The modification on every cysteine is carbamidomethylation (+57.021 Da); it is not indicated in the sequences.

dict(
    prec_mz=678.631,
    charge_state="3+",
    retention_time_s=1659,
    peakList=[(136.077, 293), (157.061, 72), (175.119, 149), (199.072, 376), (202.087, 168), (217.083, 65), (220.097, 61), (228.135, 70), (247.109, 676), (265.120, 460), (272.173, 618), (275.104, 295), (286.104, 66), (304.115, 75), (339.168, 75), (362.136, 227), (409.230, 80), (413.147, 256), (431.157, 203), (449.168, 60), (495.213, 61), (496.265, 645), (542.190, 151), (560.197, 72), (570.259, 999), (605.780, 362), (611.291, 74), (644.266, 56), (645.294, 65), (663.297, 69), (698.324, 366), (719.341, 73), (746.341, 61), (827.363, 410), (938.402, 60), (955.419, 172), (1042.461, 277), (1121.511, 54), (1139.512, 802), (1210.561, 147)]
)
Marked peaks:
175.119: y1 +R
272.173: y2 +P
409.230: y3 +H
496.265: y4 +S
611.291: y5 +D
698.324: y6 +S
827.363: y7 +E
955.419: y8 +Q
1042.461: y9 +S
1139.512: y10 +P
570.259: y10^2
1210.561: y11 +A
605.780: y11^2
663.297: y12^2 +N[+0.9840]
938.402: y8-NH3
1121.511: y10-H2O
275.104: b2-H2O
362.136: b3-H2O
449.168: b4-H2O
265.120: a2
199.072: int SE-H2O
217.083: int SE
286.104: int SSE-H2O
304.115: int SSE
136.077: imm Y
Interpretation: EYSSELN[+0.9840]APSQESDSHPR (confidence 0.95)
PTMs: deamidation on N7 | Elemental formula: C83H124N24O36 | Calculated monoisotopic mass: 2032.8610 Da | Protein: RNA-binding protein 25 (RBM25, P49756) | Position in protein: 217-234 | Residues whose order the peaks leave open: E1-L6

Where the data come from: In terms of species, the sample is from Homo sapiens. Digestion protease: trypsin. Precursor fragmentation: HCD.